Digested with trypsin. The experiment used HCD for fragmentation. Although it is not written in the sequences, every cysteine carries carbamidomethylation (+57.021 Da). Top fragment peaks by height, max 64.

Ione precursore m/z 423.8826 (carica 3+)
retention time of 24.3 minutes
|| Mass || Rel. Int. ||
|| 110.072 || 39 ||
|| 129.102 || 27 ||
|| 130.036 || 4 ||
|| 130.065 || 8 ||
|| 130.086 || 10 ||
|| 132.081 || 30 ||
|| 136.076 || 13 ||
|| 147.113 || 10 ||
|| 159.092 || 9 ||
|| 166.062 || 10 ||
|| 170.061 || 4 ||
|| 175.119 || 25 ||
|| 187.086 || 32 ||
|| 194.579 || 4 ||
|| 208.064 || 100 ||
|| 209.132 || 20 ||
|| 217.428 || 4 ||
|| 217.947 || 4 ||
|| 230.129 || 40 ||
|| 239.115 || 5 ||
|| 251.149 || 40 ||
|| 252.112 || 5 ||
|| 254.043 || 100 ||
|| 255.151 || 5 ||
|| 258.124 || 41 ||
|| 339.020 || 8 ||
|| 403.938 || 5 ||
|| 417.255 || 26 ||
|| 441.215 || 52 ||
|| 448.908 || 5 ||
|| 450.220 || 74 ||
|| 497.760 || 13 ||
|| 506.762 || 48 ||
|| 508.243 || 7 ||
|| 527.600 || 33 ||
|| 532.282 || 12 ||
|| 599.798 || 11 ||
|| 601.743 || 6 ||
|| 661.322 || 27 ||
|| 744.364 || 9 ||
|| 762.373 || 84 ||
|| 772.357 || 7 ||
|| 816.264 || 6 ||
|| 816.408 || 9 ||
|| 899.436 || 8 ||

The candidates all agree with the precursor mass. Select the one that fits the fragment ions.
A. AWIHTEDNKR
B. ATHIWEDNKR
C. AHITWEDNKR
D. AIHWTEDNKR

A. How many b and y ions does each candidate match? 11 for A, 6 for B, 6 for C and 7 for D.

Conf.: 99%
Matched peaks:
175.119 → y1
417.255 → y3
209.132 → y3^2
532.282 → y4
661.322 → y5
762.373 → y6
899.436 → y7
450.220 → y7^2
506.762 → y8^2
599.798 → y9^2
258.124 → b2
744.364 → y6-18
441.215 → y7-18^2
497.760 → y8-18^2
230.129 → a2
239.115 → internal-HT
251.149 → internal-IH
110.072 → H immonium
159.092 → W immonium